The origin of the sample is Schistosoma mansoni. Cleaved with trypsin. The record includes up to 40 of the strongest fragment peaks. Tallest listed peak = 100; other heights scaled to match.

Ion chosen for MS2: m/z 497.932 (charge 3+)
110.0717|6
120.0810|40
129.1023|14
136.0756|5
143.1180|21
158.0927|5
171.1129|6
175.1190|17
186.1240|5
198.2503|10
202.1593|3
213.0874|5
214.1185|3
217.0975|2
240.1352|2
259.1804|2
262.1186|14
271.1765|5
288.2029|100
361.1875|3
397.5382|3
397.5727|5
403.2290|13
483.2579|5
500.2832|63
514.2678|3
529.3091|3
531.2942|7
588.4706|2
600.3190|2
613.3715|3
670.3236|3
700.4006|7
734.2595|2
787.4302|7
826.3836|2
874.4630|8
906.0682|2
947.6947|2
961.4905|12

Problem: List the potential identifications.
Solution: GLFNVSSSSLPDLR (99%)

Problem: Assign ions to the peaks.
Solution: 120.0810 -> imm F; 143.1180 -> a2+; 158.0927 -> y1-NH3+; 171.1129 -> b2+; 175.1190 -> y1+; 186.1240 -> NV-CO internal; 213.0874 -> PD internal; 214.1185 -> NV internal; 262.1186 -> FN internal; 271.1765 -> y2-NH3+; 288.2029 -> y2+; 361.1875 -> FNV internal; 403.2290 -> y3+; 483.2579 -> y4-NH3+; 500.2832 -> y4+; 514.2678 -> b5-NH3+; 531.2942 -> b5+; 600.3190 -> b6-H2O+; 613.3715 -> y5+; 700.4006 -> y6+; 787.4302 -> y7+; 874.4630 -> y8+; 961.4905 -> y9+

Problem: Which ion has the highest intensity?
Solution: The peak at m/z 288.2029 is y2+: the last 2 residues (LR), charge 1+.